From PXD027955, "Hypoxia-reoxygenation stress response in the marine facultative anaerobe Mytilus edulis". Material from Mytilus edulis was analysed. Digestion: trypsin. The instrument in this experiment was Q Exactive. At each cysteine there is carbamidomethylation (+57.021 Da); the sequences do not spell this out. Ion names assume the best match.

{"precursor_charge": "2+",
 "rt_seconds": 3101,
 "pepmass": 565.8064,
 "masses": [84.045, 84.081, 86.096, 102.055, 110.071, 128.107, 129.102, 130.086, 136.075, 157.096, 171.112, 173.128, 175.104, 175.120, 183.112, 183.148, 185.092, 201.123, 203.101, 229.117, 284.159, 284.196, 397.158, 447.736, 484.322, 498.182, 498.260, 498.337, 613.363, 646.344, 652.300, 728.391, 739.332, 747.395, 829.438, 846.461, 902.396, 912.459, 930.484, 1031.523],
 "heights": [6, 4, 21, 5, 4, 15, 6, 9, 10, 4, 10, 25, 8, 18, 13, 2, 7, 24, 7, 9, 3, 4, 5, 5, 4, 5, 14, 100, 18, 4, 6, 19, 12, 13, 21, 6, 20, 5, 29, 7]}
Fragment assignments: 175.12: y1, 498.34: y4, 613.36: y5, 728.39: y6, 829.44: y7, 930.48: y8, 1031.52: y9, 201.12: b2, 183.11: b2-H2O, 284.16: b3-H2O, 173.13: a2, 185.09: int TT-H2O, 203.10: int TT, 86.10: immonium L/I
Assignment: VTTTDDPIIR
ID confidence: confident
Elemental formula: C48H83N13O18; Theoretical neutral mass: 1129.5979 Da; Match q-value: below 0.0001